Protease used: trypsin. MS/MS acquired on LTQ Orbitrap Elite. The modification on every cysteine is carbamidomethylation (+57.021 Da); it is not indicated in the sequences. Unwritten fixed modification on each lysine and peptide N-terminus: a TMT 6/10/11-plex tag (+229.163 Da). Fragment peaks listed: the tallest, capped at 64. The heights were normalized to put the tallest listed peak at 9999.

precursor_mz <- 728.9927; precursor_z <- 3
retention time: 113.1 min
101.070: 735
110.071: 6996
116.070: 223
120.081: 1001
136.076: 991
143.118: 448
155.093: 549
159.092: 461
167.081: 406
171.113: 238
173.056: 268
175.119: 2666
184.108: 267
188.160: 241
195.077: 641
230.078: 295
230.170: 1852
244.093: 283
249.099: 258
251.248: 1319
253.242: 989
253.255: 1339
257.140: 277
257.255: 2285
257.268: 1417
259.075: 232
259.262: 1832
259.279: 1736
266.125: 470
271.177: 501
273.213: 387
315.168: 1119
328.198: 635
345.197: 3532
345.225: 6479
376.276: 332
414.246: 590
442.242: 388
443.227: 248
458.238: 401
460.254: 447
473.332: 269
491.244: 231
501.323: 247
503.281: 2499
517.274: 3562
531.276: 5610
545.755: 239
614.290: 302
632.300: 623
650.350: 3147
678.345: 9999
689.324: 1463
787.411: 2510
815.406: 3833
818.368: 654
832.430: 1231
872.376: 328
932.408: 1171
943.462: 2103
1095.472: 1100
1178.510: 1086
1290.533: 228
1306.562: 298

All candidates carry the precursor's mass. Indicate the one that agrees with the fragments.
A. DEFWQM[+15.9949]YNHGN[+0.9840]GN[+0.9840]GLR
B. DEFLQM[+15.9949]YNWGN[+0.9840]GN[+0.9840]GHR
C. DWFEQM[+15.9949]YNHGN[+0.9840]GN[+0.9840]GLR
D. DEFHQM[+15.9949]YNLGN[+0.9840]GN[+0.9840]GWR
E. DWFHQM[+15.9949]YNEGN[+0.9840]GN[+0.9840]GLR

(E)

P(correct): 99%
Assigned peaks: 101.070: Q immonium | 110.071: H immonium | 120.081: F immonium | 136.076: Y immonium | 143.118: int GL-CO | 159.092: W immonium | 171.113: int GL | 173.056: int GN[+0.9840] | 175.119: y(1) | 230.078: int GN[+0.9840]G | 230.170: cleaved tag | 244.093: int NE | 266.125: int HQ | 271.177: y(2)-NH3 | 328.198: y(3)-NH3 | 345.197: b(1) | 345.225: y(3) | 442.242: y(4)-H2O | 443.227: y(4)-NH3 | 460.254: y(4) | 503.281: a(2) | 517.274: y(5) | 531.276: b(2) | 545.755: b(6)(2+) | 632.300: y(6) | 650.350: a(3) | 678.345: b(3) | 689.324: y(7) | 787.411: a(4) | 815.406: b(4) | 818.368: y(8) | 932.408: y(9) | 943.462: b(5) | 1095.472: y(10) | 1178.510: y(11)-CH4SO | 1306.562: y(12)-CH4SO